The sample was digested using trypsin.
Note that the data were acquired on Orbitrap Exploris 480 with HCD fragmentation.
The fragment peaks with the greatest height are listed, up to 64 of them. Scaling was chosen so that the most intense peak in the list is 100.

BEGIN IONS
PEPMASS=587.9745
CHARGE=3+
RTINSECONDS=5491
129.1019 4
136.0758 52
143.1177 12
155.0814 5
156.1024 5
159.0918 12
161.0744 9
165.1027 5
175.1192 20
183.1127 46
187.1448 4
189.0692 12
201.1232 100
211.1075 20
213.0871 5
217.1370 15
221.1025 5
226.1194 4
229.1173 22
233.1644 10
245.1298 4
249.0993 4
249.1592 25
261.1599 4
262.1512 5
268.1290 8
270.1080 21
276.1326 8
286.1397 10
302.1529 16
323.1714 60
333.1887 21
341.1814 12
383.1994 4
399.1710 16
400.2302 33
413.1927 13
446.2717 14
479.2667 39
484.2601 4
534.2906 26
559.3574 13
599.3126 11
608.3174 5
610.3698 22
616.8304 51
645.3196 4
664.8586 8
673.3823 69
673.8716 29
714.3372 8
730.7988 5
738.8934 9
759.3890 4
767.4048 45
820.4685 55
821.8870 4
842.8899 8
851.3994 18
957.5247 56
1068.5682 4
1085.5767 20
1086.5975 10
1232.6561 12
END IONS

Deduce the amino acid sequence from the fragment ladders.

The precursor appears at m/z 587.9745 with charge 3+; its neutral mass is 1760.902 Da.

The y-ion series, read from the C-terminus, with a start of 19.018 (water plus a proton):
y1 175.1192: +156.1014 = R
y2 262.1512: +87.0320 = S
y3 333.1887: +71.0375 = A
y4 446.2717: +113.0830 = L/I
y5 559.3574: +113.0857 = L/I
y7 820.4685: +261.1111 = a mass that would fit F + N
y8 957.5247: +137.0562 = H
y9 1085.5767: +128.0520 = Q
y10 1232.6561: +147.0794 = F
MH+ - last y ion: 529.25 = a gap that this step does not resolve

The b-ion series, read from the N-terminus, with a start of 1.007 (one proton):
b2 229.1173: +228.1100 = a mass that would fit D + L/I, or E + V, or M + P
b3 286.1397: +57.0224 = G

Across the two ladders, b 286.1397 to the complement of y 1232.6561: 244.12 = a mass that would fit F + P, or L/I + M

Reading, N- to C-terminus: <gap 228.1100>G<gap 244.12>FQH<gap 261.1111>LLASR (unresolved stretches are given as masses). L is written for L/I.

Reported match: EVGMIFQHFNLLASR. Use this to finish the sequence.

Gap 228.1100 -> EV (228.111)
Gap 244.12 -> MI (244.125)
Gap 261.1111 -> FN (261.111)
Its calculated mass is 1760.903 Da, and the precursor gives 1760.902.

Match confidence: firm, 99%
Peak labels: 161.0744 int(GM-CO), 175.1192 y1, 189.0692 int(GM), 201.1232 a2, 211.1075 b2-H2O, 217.1370 int(MI-CO), 229.1173 b2, 233.1644 int(IF-CO), 245.1298 int(MI), 261.1599 int(IF), 262.1512 y2, 268.1290 b3-H2O, 276.1326 int(FQ), 286.1397 b3, 302.1529 int(GMI), 333.1887 y3, 399.1710 b4-H2O, 413.1927 int(FQH), 446.2717 y4, 479.2667 y8^2, 534.2906 y9-H2O^2, 559.3574 y5, 608.3174 y10-NH3^2, 616.8304 y10^2, 664.8586 y11-NH3^2, 738.8934 y12^2, 767.4048 y13^2, 820.4685 y7, 957.5247 y8, 1068.5682 y9-NH3, 1085.5767 y9, 1232.6561 y10